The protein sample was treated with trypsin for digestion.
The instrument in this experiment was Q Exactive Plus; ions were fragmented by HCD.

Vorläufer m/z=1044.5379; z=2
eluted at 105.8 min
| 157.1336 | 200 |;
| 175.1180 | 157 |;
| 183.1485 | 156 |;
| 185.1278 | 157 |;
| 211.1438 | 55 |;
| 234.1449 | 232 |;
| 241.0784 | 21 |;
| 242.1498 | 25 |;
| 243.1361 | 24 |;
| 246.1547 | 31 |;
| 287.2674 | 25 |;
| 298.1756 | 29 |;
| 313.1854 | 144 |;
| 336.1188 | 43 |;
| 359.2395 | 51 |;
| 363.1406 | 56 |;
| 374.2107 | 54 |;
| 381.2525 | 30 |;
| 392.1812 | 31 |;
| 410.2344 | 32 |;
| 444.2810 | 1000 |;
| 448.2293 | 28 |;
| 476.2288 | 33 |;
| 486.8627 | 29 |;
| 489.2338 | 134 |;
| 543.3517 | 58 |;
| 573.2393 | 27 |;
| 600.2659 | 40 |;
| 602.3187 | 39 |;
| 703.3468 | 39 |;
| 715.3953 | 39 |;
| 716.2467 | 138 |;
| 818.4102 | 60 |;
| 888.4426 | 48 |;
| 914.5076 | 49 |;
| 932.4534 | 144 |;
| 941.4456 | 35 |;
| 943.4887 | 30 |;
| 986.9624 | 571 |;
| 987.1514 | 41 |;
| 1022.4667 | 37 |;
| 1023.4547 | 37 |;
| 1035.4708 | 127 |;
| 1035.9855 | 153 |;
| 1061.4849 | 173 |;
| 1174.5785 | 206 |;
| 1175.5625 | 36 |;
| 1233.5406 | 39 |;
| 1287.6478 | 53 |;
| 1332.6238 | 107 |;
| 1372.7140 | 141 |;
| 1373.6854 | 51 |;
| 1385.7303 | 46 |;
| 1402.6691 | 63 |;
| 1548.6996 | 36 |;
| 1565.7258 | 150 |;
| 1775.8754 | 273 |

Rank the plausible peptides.
ALQPIYDLLENC(cam)DVPISK
Certainty: almost certain, 99%

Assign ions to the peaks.
157.13 (a2); 183.15 (int. PI-CO); 185.13 (b2); 211.14 (int. PI); 234.14 (y2); 242.15 (int. LQ); 298.18 (int. PIS); 313.19 (b3); 392.18 (int. IYD); 410.23 (b4); 444.28 (y4); 489.23 (int. PIYD); 543.35 (y5); 602.32 (int. PIYDL); 715.40 (int. PIYDLL); 818.41 (y7); 888.44 (y15(2+)); 914.51 (b8); 932.45 (y8); 943.49 (y16-H2O(2+)); 1061.48 (y9); 1174.58 (y10); 1287.65 (y11); 1402.67 (y12); 1548.70 (y13-NH3); 1565.73 (y13); 1775.88 (y15)

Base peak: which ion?
The ion observed at m/z 444.2810 is y4. It represents the last 4 residues (PISK), charge 1+.

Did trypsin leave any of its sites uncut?
It has none.